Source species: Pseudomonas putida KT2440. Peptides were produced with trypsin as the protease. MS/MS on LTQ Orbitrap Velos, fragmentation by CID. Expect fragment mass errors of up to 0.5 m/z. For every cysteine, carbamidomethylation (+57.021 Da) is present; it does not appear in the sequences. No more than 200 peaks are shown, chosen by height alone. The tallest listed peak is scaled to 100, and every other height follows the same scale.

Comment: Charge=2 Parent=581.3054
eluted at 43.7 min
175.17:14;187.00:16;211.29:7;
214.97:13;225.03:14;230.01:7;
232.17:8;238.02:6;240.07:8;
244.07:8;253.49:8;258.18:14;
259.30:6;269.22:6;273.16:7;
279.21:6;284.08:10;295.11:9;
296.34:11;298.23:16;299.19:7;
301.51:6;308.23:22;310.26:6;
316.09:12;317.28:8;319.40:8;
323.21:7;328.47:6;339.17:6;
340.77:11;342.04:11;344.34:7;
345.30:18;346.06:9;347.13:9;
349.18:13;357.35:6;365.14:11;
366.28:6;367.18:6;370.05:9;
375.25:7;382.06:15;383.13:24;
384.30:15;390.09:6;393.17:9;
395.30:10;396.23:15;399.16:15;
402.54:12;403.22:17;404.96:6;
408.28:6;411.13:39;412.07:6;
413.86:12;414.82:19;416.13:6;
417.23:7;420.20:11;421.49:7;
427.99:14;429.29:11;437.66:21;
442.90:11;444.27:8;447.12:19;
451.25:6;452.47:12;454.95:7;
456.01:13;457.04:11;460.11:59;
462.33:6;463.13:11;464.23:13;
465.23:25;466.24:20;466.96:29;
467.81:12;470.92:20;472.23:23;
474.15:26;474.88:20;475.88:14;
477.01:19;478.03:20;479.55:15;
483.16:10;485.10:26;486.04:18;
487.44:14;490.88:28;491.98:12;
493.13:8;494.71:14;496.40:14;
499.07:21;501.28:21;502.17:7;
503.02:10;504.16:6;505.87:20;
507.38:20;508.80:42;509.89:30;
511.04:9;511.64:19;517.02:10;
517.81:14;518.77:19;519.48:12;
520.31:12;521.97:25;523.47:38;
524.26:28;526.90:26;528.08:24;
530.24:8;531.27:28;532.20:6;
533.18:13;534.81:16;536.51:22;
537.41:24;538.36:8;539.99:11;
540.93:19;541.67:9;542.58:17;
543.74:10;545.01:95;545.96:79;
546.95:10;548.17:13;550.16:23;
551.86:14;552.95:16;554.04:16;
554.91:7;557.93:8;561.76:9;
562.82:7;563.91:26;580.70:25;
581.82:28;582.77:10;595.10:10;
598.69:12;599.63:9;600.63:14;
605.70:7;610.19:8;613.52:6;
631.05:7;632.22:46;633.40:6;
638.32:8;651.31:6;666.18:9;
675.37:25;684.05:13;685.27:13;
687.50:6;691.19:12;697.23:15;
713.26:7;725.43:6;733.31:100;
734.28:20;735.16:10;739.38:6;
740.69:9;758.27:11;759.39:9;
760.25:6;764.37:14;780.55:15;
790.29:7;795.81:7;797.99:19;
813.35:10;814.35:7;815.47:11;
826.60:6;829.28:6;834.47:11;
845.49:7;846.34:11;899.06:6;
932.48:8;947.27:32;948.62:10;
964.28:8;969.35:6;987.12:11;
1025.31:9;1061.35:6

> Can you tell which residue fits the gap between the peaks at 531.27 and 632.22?
Spacing 100.95 -> threonine (T), residue mass 101.05.

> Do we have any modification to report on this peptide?
No modifications to list.

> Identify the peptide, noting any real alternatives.
DVTLTTADGIR (99%)

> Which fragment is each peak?
a2 187.00 | b2 214.97 | b3 316.09 | b4-H2O 411.13 | b4-H2O isotope 412.07 | y4 460.11 | y10 2+ 523.47 | b5 530.24 | y5 531.27 | y5 isotope 532.20 | y6 632.22 | y6 isotope 633.40 | y7 733.31 | y7 isotope 734.28 | y8 846.34 | y9 947.27 | b10-H2O 969.35

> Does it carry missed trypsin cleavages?
Count: 0.

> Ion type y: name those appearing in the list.
y4, y5, y6, y7, y8, y9 and y10.